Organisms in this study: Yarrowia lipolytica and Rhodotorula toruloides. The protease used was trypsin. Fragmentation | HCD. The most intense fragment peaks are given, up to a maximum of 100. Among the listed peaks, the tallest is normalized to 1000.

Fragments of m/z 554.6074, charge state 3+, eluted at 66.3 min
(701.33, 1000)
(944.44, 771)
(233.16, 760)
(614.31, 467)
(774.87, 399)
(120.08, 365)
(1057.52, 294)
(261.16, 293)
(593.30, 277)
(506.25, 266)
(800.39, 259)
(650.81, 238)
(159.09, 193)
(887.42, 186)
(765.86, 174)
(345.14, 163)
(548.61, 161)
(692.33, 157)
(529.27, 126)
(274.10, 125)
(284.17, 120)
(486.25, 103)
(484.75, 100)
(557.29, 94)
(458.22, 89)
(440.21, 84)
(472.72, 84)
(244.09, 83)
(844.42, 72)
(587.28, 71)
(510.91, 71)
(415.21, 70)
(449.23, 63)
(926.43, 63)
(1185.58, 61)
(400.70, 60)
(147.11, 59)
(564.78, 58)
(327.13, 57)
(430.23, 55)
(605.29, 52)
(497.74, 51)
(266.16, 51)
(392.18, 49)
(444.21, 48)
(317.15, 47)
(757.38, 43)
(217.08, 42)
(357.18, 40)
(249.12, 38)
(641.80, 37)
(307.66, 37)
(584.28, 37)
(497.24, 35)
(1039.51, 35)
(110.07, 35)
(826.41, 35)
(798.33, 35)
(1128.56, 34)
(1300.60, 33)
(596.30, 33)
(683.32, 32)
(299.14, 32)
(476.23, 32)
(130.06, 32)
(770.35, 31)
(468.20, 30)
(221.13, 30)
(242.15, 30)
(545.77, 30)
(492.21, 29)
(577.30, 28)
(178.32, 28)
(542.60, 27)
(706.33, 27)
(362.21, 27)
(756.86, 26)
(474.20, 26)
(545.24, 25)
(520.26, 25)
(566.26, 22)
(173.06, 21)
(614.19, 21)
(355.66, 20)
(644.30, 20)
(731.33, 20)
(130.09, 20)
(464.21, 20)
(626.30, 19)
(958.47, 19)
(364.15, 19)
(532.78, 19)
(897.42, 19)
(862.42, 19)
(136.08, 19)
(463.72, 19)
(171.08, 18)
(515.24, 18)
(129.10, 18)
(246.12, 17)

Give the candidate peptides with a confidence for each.
IFTDGALGSWGAAMHK
Probability correct: 99%

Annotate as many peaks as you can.
110.07 -> imm(H) | 120.08 -> imm(F) | 129.10 -> y1-H2O | 130.09 -> y1-NH3 | 147.11 -> y1 | 159.09 -> imm(W) | 173.06 -> DG internal | 217.08 -> TD internal | 221.13 -> FT-CO internal | 233.16 -> a2 | 242.15 -> GAL internal | 244.09 -> DGA internal | 249.12 -> FT internal | 261.16 -> b2 | 266.16 -> y2-H2O | 274.10 -> TDG internal | 284.17 -> y2 | 307.66 -> y6++ | 345.14 -> TDGA internal | 357.18 -> DGAL internal | 362.21 -> b3 | 364.15 -> FTD internal | 392.18 -> y7-NH3++ | 400.70 -> y7++ | 415.21 -> y3 | 444.21 -> y8++ | 463.72 -> y9-H2O++ | 464.21 -> y9-NH3++ | 472.72 -> y9++ | 486.25 -> y4 | 520.26 -> y10-H2O++ | 529.27 -> y10++ | 548.61 -> p-H2O+++ | 557.29 -> y5 | 564.78 -> y11++ | 577.30 -> a6 | 587.28 -> b6-H2O | 593.30 -> y12++ | 605.29 -> b6 | 614.31 -> y6 | 641.80 -> y13-H2O++ | 650.81 -> y13++ | 692.33 -> y14-H2O++ | 701.33 -> y14++ | 757.38 -> b8-H2O | 765.86 -> y15-H2O++ | 774.87 -> y15++ | 800.39 -> y7 | 844.42 -> b9-H2O | 887.42 -> y8 | 926.43 -> y9-H2O | 944.44 -> y9 | 1039.51 -> y10-H2O | 1057.52 -> y10 | 1128.56 -> y11 | 1185.58 -> y12 | 1300.60 -> y13

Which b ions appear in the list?
b2, b3 and b6.

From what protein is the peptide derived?
BY PROTMAP: gi|472582460|gb|EMS20146.1| amidohydrolase family protein [Rhodosporidium toruloides NP11] gi|647402412|emb|CDR48666.1| RHTO0S19e01992g1_1 [Rhodosporidium toruloides] (FGENESH: predicted gene_13.230, A0A0K3CLK1, Rhodotorula toruloides), residues 373 to 388 (other genes whose proteins hold it: 1).